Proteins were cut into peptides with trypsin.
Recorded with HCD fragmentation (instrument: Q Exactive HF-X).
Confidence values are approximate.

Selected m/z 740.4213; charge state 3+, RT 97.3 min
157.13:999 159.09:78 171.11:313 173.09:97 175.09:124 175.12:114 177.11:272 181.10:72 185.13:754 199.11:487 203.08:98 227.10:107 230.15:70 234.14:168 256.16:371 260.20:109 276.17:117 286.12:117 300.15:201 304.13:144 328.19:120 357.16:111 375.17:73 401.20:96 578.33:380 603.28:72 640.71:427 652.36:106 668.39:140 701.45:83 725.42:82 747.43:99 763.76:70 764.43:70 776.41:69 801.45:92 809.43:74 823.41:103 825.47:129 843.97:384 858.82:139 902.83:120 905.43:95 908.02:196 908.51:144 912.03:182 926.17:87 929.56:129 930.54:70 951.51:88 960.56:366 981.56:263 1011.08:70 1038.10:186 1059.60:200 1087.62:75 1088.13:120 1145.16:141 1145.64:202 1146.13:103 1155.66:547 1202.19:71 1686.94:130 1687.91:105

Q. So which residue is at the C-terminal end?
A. Lysine [K].

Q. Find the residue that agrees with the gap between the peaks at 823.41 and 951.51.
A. A difference of 128.10 is observed; it matches lysine (K), residue mass 128.09.

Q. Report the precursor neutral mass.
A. Subtract 1.00728 from the m/z and multiply the result by 3: 2218.242 Da.

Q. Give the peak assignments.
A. 171.11 [a2] | 181.10 [b2-H2O] | 199.11 [b2] | 234.14 [y2] | 300.15 [b3] | 578.33 [y10(2+)] | 640.71 [y17(3+)] | 652.36 [int. PPEVTK] | 668.39 [int. PEVTKI] | 701.45 [y6] | 823.41 [b8] | 912.03 [y16(2+)] | 929.56 [y8] | 951.51 [b9] | 960.56 [y17(2+)] | 1011.08 [y18(2+)] | 1059.60 [y19(2+)] | 1155.66 [y10]

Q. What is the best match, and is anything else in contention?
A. TPTPPEVTKIPEDILQLLSK (firm, 99%)